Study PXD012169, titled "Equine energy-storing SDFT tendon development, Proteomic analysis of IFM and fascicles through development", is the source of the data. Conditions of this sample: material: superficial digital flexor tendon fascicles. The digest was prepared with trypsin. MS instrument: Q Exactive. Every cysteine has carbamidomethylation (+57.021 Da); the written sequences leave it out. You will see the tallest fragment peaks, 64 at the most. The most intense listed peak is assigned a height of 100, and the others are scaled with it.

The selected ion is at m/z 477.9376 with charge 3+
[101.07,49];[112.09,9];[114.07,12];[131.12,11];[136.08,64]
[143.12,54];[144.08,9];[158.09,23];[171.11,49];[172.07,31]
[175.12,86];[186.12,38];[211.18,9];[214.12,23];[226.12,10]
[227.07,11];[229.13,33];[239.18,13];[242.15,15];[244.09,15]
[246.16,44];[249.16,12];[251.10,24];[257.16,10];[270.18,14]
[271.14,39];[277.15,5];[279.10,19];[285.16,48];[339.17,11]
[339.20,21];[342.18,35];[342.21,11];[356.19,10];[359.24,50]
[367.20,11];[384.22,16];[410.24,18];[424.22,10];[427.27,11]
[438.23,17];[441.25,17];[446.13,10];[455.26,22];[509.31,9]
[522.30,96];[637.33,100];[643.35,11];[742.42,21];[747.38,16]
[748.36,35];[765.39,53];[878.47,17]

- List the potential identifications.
  VAVNGLLQDYLAR - 99%

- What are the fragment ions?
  [(637.33, "y5"), (522.30, "y4"), (175.12, "y1"), (136.08, "immonium Y"), (143.12, "a2"), (765.39, "y6"), (359.24, "y3"), (101.07, "immonium Q"), (171.11, "b2"), (285.16, "AVN internal"), (246.16, "y2"), (271.14, "VNG internal"), (186.12, "VN-CO internal"), (748.36, "y6-NH3"), (342.18, "AVNG internal"), (229.13, "y2-NH3"), (172.07, "NG internal"), (251.10, "DY-CO internal"), (214.12, "VN internal"), (158.09, "y1-NH3"), (279.10, "DY internal"), (441.25, "b5"), (878.47, "y7"), (747.38, "y6-H2O"), (384.22, "b4"), (242.15, "LQ internal"), (244.09, "QD internal"), (270.18, "b3"), (249.16, "YL-CO internal"), (342.21, "y3-NH3"), (367.20, "b4-NH3"), (424.22, "b5-NH3"), (144.08, "NG-CO internal"), (112.09, "immonium R-NH3"), (277.15, "YL internal")]

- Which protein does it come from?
  Cartilage intermediate layer protein 2 (CILP2, F7CCP9), residues 1022 to 1034.

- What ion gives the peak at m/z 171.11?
  Peak m/z 171.11 -> b2: the first 2 residues (VA), charge 1+.

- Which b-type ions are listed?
  b2, b3, b4 and b5.

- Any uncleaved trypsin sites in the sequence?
  There are none.